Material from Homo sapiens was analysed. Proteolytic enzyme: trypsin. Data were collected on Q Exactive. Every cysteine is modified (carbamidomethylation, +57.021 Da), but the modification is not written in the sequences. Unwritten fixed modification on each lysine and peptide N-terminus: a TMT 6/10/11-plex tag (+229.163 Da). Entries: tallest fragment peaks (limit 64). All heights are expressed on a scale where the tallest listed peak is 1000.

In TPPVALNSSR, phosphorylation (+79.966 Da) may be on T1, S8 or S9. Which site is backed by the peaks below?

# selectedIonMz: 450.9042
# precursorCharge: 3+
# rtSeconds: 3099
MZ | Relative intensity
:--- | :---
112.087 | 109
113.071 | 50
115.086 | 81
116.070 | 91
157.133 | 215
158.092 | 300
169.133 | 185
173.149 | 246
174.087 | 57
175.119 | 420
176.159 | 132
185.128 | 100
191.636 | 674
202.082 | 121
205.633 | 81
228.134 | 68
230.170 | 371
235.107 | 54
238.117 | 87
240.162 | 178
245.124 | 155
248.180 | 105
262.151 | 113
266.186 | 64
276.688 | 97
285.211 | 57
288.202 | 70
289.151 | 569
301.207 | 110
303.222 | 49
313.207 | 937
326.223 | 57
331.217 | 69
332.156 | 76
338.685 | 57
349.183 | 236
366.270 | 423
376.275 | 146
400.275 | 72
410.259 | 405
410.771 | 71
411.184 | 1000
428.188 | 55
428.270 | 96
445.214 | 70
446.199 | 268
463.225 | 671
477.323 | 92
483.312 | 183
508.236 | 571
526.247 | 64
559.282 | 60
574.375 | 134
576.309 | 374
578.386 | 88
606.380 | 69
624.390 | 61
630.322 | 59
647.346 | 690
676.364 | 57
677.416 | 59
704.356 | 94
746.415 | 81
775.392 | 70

The peptide is T(+79.97)PPVALNSSR, with the modification on T1. The observation of b1 at 411.184, y4 at 463.225 and y6 at 647.346 is consistent with T1 and inconsistent with S8. What is seen for b1 at 411.184, y4 at 463.225 and y6 at 647.346 fits T1 and does not fit S9.

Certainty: secure
Fragment assignments: imm R-NH3 (112.087), internal AL-CO (157.133), y1-NH3 (158.092), internal NS-CO (174.087), y1 (175.119), internal AL (185.128), internal NS (202.082), internal LN (228.134), whole tag (230.170), y2-NH3 (245.124), y2 (262.151), y3-NH3 (332.156), y3 (349.183), b2-H3PO4 (410.259), b1 (411.184), y4-H2O (445.214), y4-NH3 (446.199), y4 (463.225), b2 (508.236), y5-NH3 (559.282), y5 (576.309), b4-H3PO4 (606.380), y6-NH3 (630.322), y6 (647.346), a4 (676.364), b5-H3PO4 (677.416), b4 (704.356), y7 (746.415), b5 (775.392)